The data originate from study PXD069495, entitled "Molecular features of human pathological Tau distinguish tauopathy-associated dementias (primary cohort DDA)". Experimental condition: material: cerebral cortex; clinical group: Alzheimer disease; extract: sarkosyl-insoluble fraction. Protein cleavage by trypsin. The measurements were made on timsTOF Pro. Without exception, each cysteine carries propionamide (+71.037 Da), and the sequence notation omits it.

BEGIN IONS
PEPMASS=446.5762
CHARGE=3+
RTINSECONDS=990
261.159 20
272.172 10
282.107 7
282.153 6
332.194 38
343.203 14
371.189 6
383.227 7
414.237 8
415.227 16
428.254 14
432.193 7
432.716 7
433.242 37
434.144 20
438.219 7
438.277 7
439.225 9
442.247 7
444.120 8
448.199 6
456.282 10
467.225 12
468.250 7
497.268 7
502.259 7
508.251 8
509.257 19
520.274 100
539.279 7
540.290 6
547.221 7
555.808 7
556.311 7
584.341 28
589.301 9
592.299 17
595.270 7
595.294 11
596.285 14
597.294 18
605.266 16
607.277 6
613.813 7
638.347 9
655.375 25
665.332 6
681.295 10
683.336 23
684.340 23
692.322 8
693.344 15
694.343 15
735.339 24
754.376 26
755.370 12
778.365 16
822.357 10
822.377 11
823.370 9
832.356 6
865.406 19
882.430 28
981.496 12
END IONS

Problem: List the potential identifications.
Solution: LDKVQAYSTAGGK (99%)

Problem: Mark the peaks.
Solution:
520.274  y6
332.194  y4
433.242  y5
882.430  y9
584.341  b5
754.376  y8
655.375  b6
683.336  y7
261.159  y3
865.406  y9-17
415.227  y5-18
981.496  y10
456.282  b4
638.347  b6-17
438.277  b4-18
502.259  y6-18
432.716  y9-18^2
539.279  b10^2
665.332  y7-18

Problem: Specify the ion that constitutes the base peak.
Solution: You are looking at y6 at m/z 520.274, which corresponds to the last 6 residues (STAGGK), charge 1+.

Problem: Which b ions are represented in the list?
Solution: b4, b5, b6 and b10.

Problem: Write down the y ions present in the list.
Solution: y3, y4, y5, y6, y7, y8, y9 and y10.